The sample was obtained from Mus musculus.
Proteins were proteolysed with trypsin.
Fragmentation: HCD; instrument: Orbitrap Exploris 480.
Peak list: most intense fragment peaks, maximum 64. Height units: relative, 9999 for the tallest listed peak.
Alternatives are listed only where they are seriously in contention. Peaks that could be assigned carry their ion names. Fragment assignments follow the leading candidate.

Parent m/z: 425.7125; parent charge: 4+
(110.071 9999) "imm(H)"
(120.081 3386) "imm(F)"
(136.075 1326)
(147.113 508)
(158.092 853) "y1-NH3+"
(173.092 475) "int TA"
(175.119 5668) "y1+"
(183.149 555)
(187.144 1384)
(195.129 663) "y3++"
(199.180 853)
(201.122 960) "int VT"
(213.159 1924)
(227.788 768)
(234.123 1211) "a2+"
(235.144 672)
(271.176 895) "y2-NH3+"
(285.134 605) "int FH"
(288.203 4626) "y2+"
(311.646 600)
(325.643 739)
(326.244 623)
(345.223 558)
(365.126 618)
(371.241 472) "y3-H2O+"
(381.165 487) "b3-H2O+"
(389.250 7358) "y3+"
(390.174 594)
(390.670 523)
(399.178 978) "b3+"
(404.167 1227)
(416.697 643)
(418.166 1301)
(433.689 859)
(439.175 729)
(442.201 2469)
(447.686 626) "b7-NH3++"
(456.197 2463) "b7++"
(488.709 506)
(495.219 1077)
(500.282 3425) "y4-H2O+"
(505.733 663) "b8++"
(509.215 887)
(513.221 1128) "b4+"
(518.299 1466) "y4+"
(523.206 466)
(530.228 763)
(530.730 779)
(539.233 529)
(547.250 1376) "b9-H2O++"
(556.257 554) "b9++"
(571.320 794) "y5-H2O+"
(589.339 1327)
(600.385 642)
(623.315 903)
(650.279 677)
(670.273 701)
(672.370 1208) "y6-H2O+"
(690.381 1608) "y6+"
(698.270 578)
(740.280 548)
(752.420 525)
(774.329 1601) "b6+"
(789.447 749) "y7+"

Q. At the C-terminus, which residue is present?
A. R, arginine.

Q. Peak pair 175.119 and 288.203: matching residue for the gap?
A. The peaks are 113.084 apart, matching leucine or isoleucine (L/I) with residue mass 113.084.

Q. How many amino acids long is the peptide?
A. 14 residues long.

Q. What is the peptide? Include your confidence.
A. NFHNNFHVTAETLR (prob. 99%)

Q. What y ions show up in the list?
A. y1, y2, y3, y4, y6 and y7.

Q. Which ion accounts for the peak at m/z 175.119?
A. You are looking at y1+ at m/z 175.119, which corresponds to the last residue (R), charge 1+.

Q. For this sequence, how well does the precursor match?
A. Error in ppm: -1.0 (calculated m/z 425.7129).

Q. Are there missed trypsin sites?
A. No missed cleavages.